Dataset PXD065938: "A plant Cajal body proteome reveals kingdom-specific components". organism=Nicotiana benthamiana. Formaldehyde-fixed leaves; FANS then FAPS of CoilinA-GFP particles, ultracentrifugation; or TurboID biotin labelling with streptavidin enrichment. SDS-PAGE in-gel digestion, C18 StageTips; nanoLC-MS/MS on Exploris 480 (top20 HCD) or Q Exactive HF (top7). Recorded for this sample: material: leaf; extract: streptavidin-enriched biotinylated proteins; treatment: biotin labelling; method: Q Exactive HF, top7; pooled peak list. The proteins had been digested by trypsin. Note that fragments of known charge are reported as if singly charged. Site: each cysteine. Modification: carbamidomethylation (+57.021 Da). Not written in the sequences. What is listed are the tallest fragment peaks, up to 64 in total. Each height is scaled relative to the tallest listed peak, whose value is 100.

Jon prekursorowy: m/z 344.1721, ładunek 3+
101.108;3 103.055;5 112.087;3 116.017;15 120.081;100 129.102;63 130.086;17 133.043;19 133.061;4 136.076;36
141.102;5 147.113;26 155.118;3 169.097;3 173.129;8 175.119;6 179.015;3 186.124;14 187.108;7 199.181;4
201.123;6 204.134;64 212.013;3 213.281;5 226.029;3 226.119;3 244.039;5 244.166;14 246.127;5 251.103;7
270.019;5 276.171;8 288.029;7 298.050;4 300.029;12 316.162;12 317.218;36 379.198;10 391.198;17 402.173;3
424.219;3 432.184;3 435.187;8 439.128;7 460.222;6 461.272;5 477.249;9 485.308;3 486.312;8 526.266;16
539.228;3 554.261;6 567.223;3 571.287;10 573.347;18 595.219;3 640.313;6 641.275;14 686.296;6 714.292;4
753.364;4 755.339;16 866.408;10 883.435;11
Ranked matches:
- FKDYCLGK (near certain)
Mods: only the fixed ones
Chemical formula: C47H71N11O13S
Theoretical neutral mass: 1029.4954 Da
Explained intensity: 67%
Bond coverage: 7 of 7
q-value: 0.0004
Measured neutral mass: 1029.494 Da
Stretches of unproven order: none
Peak identities:
101.108;3(immonium K) 103.055;5(unassigned) 112.087;3(unassigned) 116.017;15(unassigned) 120.081;100(immonium F) 129.102;63(y1-H2O) 130.086;17(y1-NH3) 133.043;19(immonium C(cam)) 133.061;4(unassigned) 136.076;36(immonium Y)
141.102;5(unassigned) 147.113;26(y1) 155.118;3(unassigned) 169.097;3(unassigned) 173.129;8(unassigned) 175.119;6(unassigned) 179.015;3(unassigned) 186.124;14(y2-H2O) 187.108;7(y2-NH3) 199.181;4(unassigned)
201.123;6(unassigned) 204.134;64(y2) 212.013;3(unassigned) 213.281;5(unassigned) 226.029;3(unassigned) 226.119;3(unassigned) 244.039;5(unassigned) 244.166;14(unassigned) 246.127;5(unassigned) 251.103;7(unassigned)
270.019;5(unassigned) 276.171;8(b2) 288.029;7(unassigned) 298.050;4(unassigned) 300.029;12(unassigned) 316.162;12(unassigned) 317.218;36(y3) 379.198;10(unassigned) 391.198;17(b3) 402.173;3(unassigned)
424.219;3(unassigned) 432.184;3(unassigned) 435.187;8(unassigned) 439.128;7(DYC internal) 460.222;6(y4-NH3) 461.272;5(unassigned) 477.249;9(y4) 485.308;3(unassigned) 486.312;8(unassigned) 526.266;16(a4)
539.228;3(unassigned) 554.261;6(b4) 567.223;3(KDYC internal) 571.287;10(unassigned) 573.347;18(unassigned) 595.219;3(unassigned) 640.313;6(y5) 641.275;14(unassigned) 686.296;6(a5) 714.292;4(b5)
753.364;4(unassigned) 755.339;16(y6) 866.408;10(y7-NH3) 883.435;11(y7)